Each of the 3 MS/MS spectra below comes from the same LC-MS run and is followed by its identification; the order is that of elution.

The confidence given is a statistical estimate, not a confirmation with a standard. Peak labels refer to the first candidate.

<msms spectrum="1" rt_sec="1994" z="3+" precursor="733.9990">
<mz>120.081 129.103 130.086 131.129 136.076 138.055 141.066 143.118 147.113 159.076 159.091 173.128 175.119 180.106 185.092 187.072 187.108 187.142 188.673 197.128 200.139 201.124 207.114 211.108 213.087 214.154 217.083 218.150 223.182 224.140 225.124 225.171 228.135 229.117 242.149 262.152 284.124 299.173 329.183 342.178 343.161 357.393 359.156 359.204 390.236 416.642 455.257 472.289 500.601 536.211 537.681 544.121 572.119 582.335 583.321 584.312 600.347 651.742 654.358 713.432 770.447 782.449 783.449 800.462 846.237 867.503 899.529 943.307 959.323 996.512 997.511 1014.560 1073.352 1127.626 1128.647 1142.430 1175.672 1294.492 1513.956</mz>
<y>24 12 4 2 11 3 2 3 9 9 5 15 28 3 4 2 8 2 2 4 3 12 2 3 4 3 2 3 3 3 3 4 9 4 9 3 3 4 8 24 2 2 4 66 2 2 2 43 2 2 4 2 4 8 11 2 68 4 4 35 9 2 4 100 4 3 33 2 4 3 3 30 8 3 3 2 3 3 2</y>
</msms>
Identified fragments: y1+ +R at 175.119, y2+ +S at 262.152, y3+ +P at 359.204, y3++ at 180.106, y4+ +L at 472.289, y5+ +Q at 600.347, y6+ +L at 713.432, y7+ +S at 800.462, y8+ +V at 899.529, y9+ +D at 1014.560, b2+ +DA at 187.072, b3+ +P at 284.124, b5+ +DH at 536.211, b9+ at 1073.352, y3-NH3+ at 342.178, y4-NH3++ at 228.135, y5-H2O+ at 582.335, y5-NH3+ at 583.321, y7-H2O+ at 782.449, a2+ at 159.076, internal SL-CO at 173.128, internal PS at 185.092, internal VS at 187.108, internal SL at 201.124, internal PD at 213.087, internal LQ-CO at 214.154, internal LD at 229.117, internal LQ at 242.149, internal SLQ at 329.183, internal NLD at 343.161
Shortlist: {"DAPDHQELNLDVSLQLPSR with an iron(III) ion in place of three protons (+52.911 Da) (unlocalised)": 0.90}
Organism: Homo sapiens

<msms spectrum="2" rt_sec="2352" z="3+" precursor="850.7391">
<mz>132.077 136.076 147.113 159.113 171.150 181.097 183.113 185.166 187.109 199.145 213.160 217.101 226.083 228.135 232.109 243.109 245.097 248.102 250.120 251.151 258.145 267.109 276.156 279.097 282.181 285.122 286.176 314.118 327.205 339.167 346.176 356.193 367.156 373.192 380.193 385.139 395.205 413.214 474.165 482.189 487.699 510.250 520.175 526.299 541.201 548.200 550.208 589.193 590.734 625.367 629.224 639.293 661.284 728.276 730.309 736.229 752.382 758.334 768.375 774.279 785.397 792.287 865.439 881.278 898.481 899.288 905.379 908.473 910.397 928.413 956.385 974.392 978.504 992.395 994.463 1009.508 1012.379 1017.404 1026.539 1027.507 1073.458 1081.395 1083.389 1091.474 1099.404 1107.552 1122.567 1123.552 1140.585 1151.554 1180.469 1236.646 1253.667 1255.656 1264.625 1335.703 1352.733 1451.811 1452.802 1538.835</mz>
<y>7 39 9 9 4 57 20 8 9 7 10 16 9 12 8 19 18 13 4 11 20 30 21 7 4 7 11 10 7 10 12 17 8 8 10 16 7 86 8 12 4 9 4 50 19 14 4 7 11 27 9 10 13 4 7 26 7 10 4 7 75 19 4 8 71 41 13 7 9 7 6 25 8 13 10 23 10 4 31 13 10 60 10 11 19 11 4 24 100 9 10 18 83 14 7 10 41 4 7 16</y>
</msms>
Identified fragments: y1+ +K at 147.113, y2+ +E at 276.156, y3+ +H at 413.214, y4+ +L at 526.299, y5+ +V at 625.367, y6+ +C(cam) at 785.397, y7+ +L at 898.481, y8+ +Q at 1026.539, y9+ +N at 1140.585, y10+ +L at 1253.667, y11+ +V at 1352.733, y12+ +V at 1451.811, y13+ +S at 1538.835, b6+ at 736.229, b7+ +Y at 899.288, b8+ +L at 1012.379, b9+ +S at 1099.404, y2-H2O+ at 258.145, y3-H2O+ at 395.205, y6-NH3+ at 768.375, y8-NH3+ at 1009.508, y9-H2O+ at 1122.567, y9-NH3+ at 1123.552, y10-NH3+ at 1236.646, y11-NH3+ at 1335.703, b7-H2O+ at 881.278, b9-H2O+ at 1081.395, b10-H2O+ at 1180.469, internal SV-CO at 159.113, internal VV-CO at 171.150, internal VL-CO at 185.166, internal SV at 187.109, internal VV at 199.145, internal VL at 213.160, internal LN at 228.135, internal NQ at 243.109, internal LH at 251.151, internal HE at 267.109, internal DY at 279.097, internal SVV at 286.176, internal VLN at 327.205, internal LNQ at 356.193, internal LC(cam)V at 373.192, internal LHE at 380.193, internal C(cam)VLH at 510.250, imm. Y at 136.076
Shortlist: {"M(diox)PC(cam)AEDYLSVVLNQLC(cam)VLHEK": 0.90}
Organism: Homo sapiens

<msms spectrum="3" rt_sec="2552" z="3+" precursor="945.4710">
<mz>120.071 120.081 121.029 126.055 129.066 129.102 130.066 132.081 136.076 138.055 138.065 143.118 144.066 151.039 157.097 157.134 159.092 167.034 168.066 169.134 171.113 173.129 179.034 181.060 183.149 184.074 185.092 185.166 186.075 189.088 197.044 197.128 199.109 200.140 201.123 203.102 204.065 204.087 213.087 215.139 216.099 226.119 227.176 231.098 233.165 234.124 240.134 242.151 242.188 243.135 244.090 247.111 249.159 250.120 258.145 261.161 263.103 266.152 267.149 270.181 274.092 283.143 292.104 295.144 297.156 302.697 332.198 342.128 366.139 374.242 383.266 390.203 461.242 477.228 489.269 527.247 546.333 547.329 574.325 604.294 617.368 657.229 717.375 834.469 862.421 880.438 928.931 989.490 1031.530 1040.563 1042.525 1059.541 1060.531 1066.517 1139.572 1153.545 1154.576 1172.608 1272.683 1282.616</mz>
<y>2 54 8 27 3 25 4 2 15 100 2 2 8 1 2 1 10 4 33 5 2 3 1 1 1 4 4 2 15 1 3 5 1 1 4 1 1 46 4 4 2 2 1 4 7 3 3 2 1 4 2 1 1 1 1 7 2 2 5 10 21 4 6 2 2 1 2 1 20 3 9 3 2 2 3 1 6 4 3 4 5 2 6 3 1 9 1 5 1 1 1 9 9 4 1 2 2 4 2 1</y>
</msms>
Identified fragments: y3+ +NIK at 374.242, y4+ +D at 489.269, y5+ +D at 604.294, y6+ +L at 717.375, y7+ +Y at 880.438, y8+ +W at 1066.517, y9+ +S at 1153.545, y10+ +E at 1282.616, b2+ +LE at 243.135, b3+ +F at 390.203, b4+ +A at 461.242, b5+ +L at 574.325, b7+ +LF at 834.469, y1-H2O+ at 129.102, y2-H2O+ at 242.188, y7-H2O+ at 862.421, a2+ at 215.139, a5+ at 546.333, internal FAL at 332.198, imm. F at 120.081, imm. Y at 136.076, imm. W at 159.092
Shortlist: {"LEFALLFLVFDENESWYLDDNIK isolated at M+1": 0.98}
Organism: Homo sapiens

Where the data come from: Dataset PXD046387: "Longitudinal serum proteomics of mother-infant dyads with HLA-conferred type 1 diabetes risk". Origin (species): Homo sapiens. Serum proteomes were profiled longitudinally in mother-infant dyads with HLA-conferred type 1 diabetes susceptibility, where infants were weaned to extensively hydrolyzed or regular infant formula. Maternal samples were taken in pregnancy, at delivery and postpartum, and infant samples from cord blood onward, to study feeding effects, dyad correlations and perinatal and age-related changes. Sample conditions: material: serum; clinical group: HLA-conferred type 1 diabetes risk. Peptides were generated by digestion with trypsin. Which instrument and fragmentation? Q Exactive HF and HCD.